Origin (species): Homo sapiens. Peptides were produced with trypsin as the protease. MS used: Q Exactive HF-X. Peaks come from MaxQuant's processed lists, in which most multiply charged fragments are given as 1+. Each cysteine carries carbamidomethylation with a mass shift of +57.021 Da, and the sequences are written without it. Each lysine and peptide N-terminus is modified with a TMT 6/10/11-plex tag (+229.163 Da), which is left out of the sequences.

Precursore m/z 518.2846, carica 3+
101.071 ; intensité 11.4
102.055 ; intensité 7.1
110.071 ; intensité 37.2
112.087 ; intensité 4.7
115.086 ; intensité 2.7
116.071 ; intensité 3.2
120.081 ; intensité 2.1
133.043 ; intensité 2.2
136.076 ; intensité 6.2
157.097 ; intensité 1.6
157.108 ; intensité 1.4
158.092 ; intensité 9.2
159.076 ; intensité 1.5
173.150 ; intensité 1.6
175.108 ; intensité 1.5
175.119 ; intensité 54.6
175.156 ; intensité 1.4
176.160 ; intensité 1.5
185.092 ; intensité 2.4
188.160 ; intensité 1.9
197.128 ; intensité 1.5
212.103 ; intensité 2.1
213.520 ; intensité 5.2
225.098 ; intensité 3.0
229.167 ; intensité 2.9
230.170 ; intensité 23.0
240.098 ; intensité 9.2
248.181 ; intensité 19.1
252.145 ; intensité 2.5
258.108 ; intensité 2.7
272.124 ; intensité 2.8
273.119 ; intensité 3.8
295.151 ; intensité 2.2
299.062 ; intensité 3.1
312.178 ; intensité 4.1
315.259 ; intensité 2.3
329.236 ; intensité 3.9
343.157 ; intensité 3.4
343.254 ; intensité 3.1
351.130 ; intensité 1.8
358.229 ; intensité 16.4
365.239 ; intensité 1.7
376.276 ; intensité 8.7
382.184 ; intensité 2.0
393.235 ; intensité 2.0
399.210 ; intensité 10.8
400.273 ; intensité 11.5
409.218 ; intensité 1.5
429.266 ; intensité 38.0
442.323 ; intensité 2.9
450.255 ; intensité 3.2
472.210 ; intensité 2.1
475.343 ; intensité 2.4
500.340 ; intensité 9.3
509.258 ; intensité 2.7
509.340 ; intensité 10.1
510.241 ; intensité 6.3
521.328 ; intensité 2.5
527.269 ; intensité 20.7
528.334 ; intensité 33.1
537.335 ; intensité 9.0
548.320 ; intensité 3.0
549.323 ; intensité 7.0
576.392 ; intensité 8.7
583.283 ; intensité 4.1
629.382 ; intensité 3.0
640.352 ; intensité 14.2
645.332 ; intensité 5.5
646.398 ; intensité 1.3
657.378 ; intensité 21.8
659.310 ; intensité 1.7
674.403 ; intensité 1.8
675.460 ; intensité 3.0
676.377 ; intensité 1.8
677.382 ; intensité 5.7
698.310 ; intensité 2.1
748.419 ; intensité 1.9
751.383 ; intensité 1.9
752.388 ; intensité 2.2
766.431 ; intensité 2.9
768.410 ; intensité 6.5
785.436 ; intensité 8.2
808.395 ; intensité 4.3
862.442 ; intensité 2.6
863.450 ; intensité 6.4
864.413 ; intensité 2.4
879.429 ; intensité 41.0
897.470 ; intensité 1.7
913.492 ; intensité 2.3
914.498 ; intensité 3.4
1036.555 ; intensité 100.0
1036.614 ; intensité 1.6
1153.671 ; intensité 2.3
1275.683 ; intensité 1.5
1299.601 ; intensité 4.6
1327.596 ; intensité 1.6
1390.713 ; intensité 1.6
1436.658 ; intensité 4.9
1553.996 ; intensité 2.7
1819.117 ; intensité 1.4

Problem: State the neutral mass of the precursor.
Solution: Neutral mass: 1551.832 Da; formula: (m/z − 1.00728) × 3.

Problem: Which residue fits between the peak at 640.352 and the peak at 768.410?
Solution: Gap 128.058: glutamine (Q), residue mass 128.059.

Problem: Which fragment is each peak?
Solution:
m/z 175.119: y1 +R
m/z 312.178: y2 +H
m/z 399.210: y3 +S
m/z 527.269: y4 +Q
m/z 640.352: y5 +I
m/z 768.410: y6 +Q
m/z 358.229: b1 +Q
m/z 429.266: b2 +A
m/z 528.334: b3 +V
m/z 657.378: b4 +E
m/z 785.436: b5 +Q
m/z 913.492: b6 +Q
m/z 157.108: y1-H2O
m/z 158.092: y1-NH3
m/z 295.151: y2-NH3
m/z 382.184: y3-NH3
m/z 509.258: y4-H2O
m/z 510.241: y4-NH3
m/z 751.383: y6-NH3
m/z 500.340: a3
m/z 629.382: a4
m/z 225.098: internal-SH
m/z 240.098: internal-EQ-H2O
m/z 258.108: internal-EQ
m/z 101.071: imm. Q
m/z 102.055: imm. E
m/z 110.071: imm. H
m/z 112.087: imm. R-NH3
m/z 230.170: intact tag

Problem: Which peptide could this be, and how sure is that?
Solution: QAVEQQIQSHR [99%]

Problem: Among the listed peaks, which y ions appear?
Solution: y1, y2, y3, y4, y5 and y6.